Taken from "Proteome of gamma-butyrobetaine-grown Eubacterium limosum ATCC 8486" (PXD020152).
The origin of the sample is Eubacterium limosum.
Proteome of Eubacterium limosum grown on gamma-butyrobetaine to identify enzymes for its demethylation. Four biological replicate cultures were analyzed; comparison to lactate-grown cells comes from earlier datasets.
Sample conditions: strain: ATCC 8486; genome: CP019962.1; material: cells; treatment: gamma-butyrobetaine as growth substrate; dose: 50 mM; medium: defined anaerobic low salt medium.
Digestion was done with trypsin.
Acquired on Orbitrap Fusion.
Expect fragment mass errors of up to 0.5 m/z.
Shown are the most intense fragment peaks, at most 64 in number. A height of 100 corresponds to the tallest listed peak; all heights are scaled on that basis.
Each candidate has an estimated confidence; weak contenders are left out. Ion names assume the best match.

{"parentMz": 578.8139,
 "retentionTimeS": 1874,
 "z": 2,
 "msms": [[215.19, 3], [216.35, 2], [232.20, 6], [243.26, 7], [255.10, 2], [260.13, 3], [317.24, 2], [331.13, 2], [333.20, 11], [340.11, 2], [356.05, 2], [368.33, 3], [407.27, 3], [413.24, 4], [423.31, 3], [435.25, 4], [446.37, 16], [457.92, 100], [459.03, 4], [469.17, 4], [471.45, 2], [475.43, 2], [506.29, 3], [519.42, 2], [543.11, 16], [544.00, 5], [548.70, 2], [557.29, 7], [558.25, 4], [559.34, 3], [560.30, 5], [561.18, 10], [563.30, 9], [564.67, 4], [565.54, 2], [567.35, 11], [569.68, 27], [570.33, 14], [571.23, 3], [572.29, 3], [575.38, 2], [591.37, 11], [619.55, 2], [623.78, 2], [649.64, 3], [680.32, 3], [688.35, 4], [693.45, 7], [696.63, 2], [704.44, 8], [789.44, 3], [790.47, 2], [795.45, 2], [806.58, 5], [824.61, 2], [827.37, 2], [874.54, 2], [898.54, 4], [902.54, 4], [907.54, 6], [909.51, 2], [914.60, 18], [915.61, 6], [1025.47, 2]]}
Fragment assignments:
232.20	y2 +GR
333.20	y3 +T
446.37	y4 +L
575.38	y5 +E
704.44	y6 +E
914.60	y8 +PI
457.92	y8^2
243.26	b2 +EL
824.61	b7
557.29	y5-H2O
435.25	b4-H2O
693.45	b6-H2O
806.58	b7-H2O
907.54	b8-H2O
569.68	p-H2O^2
915.61	y8 iso1
Best match: ELPIEELTGR
Match probability: 0.99
PTMs: none; Chemical formula: C50H85N13O18; Precursor mass error: -0.3 ppm; Share of listed intensity explained: 55%; Bond coverage: 6 of 9; Taxon: Eubacterium limosum